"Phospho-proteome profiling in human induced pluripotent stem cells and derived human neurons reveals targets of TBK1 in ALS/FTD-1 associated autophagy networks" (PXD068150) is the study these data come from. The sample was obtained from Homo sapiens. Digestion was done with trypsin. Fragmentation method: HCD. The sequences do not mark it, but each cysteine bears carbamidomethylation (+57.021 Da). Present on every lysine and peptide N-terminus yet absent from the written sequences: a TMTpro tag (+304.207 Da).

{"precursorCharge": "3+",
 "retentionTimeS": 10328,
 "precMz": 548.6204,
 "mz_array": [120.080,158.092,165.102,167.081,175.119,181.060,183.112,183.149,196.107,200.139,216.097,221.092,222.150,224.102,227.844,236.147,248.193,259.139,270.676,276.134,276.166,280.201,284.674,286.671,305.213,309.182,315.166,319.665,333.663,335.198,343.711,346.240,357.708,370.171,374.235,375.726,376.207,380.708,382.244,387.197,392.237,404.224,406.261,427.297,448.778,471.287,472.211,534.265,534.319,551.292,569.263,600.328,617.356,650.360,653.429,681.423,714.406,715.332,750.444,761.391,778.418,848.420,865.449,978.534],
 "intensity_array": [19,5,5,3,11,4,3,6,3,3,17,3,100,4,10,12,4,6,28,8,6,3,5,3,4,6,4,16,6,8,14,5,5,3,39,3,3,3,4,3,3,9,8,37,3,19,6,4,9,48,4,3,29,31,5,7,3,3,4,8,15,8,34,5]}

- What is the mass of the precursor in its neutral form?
  With 1.00728 as the proton mass, (m/z − 1.00728) × 3 = 1642.839 Da.

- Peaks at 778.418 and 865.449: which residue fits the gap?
  The residue matching the gap of 87.031 is serine (S), residue mass 87.032.

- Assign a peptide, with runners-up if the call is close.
  S(ph)PPLSQVFQTR, very high

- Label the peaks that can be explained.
  175.119  y1+
276.166  y2+
404.224  y3+
551.292  y4+
650.360  y5+
778.418  y6+
865.449  y7+
978.534  y8+
472.211  b1+
569.263  b2+
158.092  y1-NH3+
259.139  y2-NH3+
387.197  y3-NH3+
534.265  y4-NH3+
380.708  y6-H2O++
471.287  b2-H3PO4+
681.423  b4-H3PO4+
761.391  b4-H2O+
848.420  b5-H2O+
315.166  internal SQV
120.080  Imm-F
305.213  cleaved tag

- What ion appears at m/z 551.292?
  Peak at m/z 551.292, assigned y4+: the last 4 residues (FQTR), charge 1+.

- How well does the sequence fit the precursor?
  Calculation gives m/z 548.6208, hence an error of -0.7 ppm.